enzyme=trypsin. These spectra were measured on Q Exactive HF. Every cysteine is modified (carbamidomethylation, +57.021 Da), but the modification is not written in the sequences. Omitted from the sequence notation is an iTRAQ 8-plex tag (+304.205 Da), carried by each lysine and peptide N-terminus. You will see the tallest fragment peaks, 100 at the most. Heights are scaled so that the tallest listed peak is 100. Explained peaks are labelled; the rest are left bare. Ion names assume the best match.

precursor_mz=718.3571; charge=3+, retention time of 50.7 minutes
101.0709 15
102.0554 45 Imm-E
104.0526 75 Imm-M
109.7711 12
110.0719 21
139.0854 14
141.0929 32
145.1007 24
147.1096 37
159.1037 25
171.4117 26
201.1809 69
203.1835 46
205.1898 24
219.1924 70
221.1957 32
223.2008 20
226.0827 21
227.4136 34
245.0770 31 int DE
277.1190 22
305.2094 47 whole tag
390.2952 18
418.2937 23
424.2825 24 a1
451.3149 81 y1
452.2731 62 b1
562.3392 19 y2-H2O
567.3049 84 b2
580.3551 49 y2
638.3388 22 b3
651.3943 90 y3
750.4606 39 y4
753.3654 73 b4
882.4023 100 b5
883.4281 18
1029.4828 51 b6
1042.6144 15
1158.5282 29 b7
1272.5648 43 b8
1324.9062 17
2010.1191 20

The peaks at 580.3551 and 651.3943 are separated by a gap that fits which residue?
The gap comes to 71.0392. The residue that fits is alanine (A), residue mass 71.0371.

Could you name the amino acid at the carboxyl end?
K (lysine).

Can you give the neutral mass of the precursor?
2152.049 Da, the result of (m/z minus 1.00728) times 3.

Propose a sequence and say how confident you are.
FN[+0.9840]ADEFENMVAEK
Chance of being right: 0.99

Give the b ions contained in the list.
b1, b2, b3, b4, b5, b6, b7 and b8.